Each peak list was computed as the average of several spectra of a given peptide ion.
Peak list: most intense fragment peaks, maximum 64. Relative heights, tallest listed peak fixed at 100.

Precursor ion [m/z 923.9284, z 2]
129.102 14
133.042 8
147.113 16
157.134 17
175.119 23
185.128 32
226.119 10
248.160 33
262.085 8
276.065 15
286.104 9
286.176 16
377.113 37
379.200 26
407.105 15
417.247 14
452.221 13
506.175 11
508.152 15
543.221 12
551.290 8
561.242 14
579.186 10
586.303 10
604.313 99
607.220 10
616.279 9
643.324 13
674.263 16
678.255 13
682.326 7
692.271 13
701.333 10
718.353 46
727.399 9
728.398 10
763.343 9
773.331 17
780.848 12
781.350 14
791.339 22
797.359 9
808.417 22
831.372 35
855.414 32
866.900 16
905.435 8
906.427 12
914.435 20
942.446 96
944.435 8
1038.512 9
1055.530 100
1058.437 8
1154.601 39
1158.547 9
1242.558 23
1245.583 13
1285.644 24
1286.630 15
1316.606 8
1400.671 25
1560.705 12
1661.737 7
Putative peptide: LATC[Carbamidomethyl]DMVISHN[Deamidated]PQMTK
Assignment confidence: 99%
PTMs: carbamidomethylation on C4 and deamidation on N11 | Calculated monoisotopic mass: 1845.8423 Da | From protein: Beta-1,6-galactofuranosyltransferase WbbI (wbbI, P37749) | Taxon: Escherichia coli | Residues the ladder does not order: L1-A2, I8-N11, P12-Q13
What each peak is:
y1-H2O: 129.102
imm(C(cam)): 133.042
y1: 147.113
a2: 157.134
b2: 185.128
y2: 248.160
b3: 286.176
internal TC[Carbamidomethyl]D: 377.113
y3: 379.200
internal C[Carbamidomethyl]DM: 407.105
internal C[Carbamidomethyl]DMV: 506.175
internal TC[Carbamidomethyl]DM: 508.152
b5-H2O: 543.221
b5: 561.242
y5-H2O: 586.303
y5: 604.313
b6-H2O: 674.263
b6: 692.271
y12 2+: 701.333
a7: 763.343
b7-H2O: 773.331
y13 2+: 781.350
b7: 791.339
y9-H2O: 1038.512
y11: 1286.630

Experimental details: Sampled organism(s): Escherichia coli. Fragmentation | HCD.